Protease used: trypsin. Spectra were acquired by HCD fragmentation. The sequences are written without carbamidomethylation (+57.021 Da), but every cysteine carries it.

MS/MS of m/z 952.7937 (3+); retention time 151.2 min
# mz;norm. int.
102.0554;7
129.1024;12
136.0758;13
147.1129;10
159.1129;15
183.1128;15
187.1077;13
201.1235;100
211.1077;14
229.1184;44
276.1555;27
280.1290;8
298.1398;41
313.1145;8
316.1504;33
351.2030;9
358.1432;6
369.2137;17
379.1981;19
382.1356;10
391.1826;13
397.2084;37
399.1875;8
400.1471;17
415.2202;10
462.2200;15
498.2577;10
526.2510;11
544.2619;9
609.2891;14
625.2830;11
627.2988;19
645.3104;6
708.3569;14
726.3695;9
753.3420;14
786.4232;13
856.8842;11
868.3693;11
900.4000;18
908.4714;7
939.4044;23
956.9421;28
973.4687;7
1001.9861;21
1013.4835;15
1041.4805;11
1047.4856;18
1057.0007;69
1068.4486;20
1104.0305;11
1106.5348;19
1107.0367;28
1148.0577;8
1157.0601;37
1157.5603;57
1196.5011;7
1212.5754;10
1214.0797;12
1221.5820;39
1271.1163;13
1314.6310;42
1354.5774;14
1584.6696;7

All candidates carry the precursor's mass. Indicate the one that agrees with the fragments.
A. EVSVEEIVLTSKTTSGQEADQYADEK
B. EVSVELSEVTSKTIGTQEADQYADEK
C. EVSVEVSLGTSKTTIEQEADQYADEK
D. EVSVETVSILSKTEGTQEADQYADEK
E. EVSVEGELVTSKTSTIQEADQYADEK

The answer is D, EVSVETVSILSKTEGTQEADQYADEK.

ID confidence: near certain, 99%
Fragment annotation: y1 (147.11) | y2 (276.16) | y3 (391.18) | y4 (462.22) | y5 (625.28) | y6 (753.34) | y7 (868.37) | y8 (939.40) | y9 (1068.45) | y10 (1196.50) | y12 (1354.58) | y14 (1584.67) | y15^2 (856.88) | y16^2 (900.40) | y17^2 (956.94) | y18^2 (1013.48) | y19^2 (1057.00) | y20^2 (1106.53) | y21^2 (1157.06) | y22^2 (1221.58) | y23^2 (1271.12) | y24^2 (1314.63) | b2 (229.12) | b3 (316.15) | b4 (415.22) | b5 (544.26) | b6 (645.31) | y1-H2O (129.10) | y21-H2O^2 (1148.06) | y22-H2O^2 (1212.58) | b2-H2O (211.11) | b3-H2O (298.14) | b4-H2O (397.21) | b5-H2O (526.25) | b6-H2O (627.30) | b7-H2O (726.37) | a1 (102.06) | a2 (201.12) | VS-CO internal (159.11) | VS internal (187.11) | immonium Y (136.08) | y20^2 M+1 (1107.04) | y21^2 M+1 (1157.56)